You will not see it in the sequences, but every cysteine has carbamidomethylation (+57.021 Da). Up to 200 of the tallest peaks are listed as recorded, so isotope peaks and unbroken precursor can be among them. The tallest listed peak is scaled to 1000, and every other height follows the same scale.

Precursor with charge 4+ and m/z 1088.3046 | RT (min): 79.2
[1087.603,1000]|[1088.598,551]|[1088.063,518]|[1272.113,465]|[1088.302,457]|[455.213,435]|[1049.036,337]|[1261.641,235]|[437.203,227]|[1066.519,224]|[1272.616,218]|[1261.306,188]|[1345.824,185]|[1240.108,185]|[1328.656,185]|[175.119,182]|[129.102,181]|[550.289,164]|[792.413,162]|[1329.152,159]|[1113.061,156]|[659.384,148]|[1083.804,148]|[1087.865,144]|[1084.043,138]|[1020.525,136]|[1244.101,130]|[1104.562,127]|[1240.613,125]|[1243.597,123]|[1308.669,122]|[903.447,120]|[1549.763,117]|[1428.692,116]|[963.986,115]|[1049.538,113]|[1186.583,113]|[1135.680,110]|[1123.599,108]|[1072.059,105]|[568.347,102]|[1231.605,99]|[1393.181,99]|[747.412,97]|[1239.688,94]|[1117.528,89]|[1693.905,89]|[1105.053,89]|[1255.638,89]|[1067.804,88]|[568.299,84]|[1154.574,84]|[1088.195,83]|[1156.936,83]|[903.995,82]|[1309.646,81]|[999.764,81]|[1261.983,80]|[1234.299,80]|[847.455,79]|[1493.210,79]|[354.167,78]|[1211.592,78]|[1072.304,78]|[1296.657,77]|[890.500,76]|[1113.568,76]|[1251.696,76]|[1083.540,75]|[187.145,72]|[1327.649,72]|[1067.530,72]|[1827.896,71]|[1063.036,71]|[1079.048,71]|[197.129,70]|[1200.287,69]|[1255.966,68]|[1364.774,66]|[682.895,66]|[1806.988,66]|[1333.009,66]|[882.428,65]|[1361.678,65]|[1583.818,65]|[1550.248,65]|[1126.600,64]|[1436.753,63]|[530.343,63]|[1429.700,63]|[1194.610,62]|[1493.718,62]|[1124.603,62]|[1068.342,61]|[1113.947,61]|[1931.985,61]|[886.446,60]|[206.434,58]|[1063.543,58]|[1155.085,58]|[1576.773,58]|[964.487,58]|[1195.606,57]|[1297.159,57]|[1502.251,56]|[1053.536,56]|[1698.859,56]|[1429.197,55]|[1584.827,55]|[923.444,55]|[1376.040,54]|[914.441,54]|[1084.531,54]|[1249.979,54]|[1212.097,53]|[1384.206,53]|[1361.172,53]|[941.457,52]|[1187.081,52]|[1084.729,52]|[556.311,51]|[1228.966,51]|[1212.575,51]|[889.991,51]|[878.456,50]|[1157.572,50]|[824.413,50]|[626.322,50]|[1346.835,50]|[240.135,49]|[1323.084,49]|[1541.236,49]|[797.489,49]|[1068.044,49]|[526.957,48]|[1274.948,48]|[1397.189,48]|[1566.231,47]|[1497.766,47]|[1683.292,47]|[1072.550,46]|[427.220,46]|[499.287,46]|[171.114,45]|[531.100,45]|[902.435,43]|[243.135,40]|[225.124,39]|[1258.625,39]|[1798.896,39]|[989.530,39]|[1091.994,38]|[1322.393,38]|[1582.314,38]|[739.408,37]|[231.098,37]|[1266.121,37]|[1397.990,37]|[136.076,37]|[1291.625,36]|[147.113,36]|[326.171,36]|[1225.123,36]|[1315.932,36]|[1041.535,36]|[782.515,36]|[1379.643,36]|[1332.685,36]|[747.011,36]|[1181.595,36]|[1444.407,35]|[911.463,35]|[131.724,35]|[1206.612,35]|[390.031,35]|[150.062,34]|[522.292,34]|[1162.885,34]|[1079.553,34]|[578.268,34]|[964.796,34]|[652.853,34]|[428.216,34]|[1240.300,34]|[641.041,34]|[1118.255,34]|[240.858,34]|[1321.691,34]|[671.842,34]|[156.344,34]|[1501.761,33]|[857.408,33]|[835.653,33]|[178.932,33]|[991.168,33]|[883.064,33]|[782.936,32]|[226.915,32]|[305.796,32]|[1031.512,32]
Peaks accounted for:
175.12 y1
530.34 y4
659.38 y5
903.45 y7
1066.52 y8
1194.61 y9
1308.67 y10
1436.75 y11
1583.82 y12
792.41 y12²⁺
1698.86 y13
1827.90 y14
914.44 y14²⁺
963.99 y15²⁺
1020.53 y16²⁺
1049.04 y17²⁺
1113.06 y18²⁺
1384.21 b25²⁺
1291.63 y10-NH3
1104.56 y18-NH3²⁺
225.12 b2-NH3
354.17 b3-NH3
455.21 b4-NH3
568.30 b5-NH3
882.43 b8-NH3
1123.60 b10-NH3
1251.70 b11-NH3
1364.77 b12-NH3
682.90 b12-NH3²⁺
747.41 b13-NH3²⁺
782.94 b14-NH3²⁺
1693.91 b15-NH3
847.46 b15-NH3²⁺
1806.99 b16-NH3
904.00 b16-NH3²⁺
989.53 b18-NH3²⁺
1083.80 p-H2O⁴⁺
1084.04 p-NH3⁴⁺
171.11 internal LG
231.10 internal ET
243.14 internal LE
428.22 internal LGQE
499.29 internal QEKL
136.08 immonium Y
964.49 y15²⁺ iso1
1049.54 y17²⁺ iso1
1067.53 y8 iso1
1113.57 y18²⁺ iso1
1124.60 b10-NH3 iso1
1195.61 y9 iso1
1584.83 y12 iso1
Suggested sequence: QLETLGQEKLKLEAELGNMQGLVEDFKNKYEDEINKR
Probability correct: 90%
Monoisotopic mass: 4349.2213 Da; Share of listed intensity explained: 28%; Protein's organism: Homo sapiens; Measured neutral mass: 4349.189 Da; Residues whose order the peaks leave open: Q1-M19, E31-D32, I34-K36

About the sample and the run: organism=Homo sapiens. Recorded for this sample: clinical group: histologically normal; time: fetal; material: gut; extract: basic reversed-phase peptide fractionation; method: basic reversed-phase fractionation, LTQ Orbitrap Elite; fraction: 01. Protease: trypsin. Fragmented using HCD.